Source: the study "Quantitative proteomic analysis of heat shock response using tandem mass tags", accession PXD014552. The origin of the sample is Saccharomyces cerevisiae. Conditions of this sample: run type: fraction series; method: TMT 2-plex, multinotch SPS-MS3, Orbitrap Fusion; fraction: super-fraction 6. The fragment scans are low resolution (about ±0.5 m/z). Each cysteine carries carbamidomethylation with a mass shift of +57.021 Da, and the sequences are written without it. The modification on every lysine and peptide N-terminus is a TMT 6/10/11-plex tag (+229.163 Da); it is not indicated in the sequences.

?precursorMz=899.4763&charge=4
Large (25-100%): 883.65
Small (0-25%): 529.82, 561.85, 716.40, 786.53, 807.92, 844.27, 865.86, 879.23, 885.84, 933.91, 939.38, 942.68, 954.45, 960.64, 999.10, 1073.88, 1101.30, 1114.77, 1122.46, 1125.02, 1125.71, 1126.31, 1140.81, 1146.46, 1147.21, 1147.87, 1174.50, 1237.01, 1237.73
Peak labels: none made
Matches: not identified
Measured neutral mass: 3593.876 Da